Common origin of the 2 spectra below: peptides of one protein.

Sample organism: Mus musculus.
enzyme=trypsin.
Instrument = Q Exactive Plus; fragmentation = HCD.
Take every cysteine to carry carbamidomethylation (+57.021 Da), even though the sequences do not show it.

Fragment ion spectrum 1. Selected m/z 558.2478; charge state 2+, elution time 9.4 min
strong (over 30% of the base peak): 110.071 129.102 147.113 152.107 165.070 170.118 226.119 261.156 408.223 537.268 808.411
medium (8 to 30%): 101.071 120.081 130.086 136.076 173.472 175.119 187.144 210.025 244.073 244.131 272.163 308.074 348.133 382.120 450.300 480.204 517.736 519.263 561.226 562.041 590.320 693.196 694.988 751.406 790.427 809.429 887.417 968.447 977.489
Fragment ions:
120.081,Imm-F
129.102,y1-18
130.086,y1-17
147.113,y1
244.073,b2-64
244.131,y2-17
261.156,y2
308.074,b2
408.223,y3
519.263,y4-18
537.268,y4
561.226,b4-18
751.406,y5
808.411,y6
968.447,y7
Best candidate: M(+15.99)CGK(+86.04)EFNK 90%

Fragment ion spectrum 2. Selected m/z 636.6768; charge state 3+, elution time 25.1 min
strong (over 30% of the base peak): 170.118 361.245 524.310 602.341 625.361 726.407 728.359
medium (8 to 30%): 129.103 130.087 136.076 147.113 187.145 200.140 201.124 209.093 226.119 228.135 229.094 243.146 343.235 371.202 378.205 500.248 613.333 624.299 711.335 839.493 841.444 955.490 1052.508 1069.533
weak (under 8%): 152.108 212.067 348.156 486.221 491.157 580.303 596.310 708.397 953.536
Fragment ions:
129.103,y1-18
130.087,y1-17
136.076,Imm-Y
147.113,y1
200.140,internal IN-28
226.119,b2-17
228.135,internal IN
229.094,internal NN
243.146,b2
343.235,y2-18
361.245,y2
371.202,b3
378.205,internal YK(+86.04)
486.221,internal QELD
500.248,b4
524.310,y3
580.303,internal TTYK(+86.04)
596.310,b5-17
613.333,b5
625.361,y4
708.397,y5-18
711.335,b6-17
726.407,y5
728.359,b6
839.493,y6
841.444,b7
953.536,y7
955.490,b8
1052.508,b9-17
1069.533,b9
Best candidate: NKQELDINNITTYK(+86.04)K 90%

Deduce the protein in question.
Calbindin (Calb1, P12658).

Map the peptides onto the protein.
MCGKEFNK (186-193), NKQELDINNITTYKK (222-236).

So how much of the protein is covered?
They account for 23 of the protein's 261 residues (9%).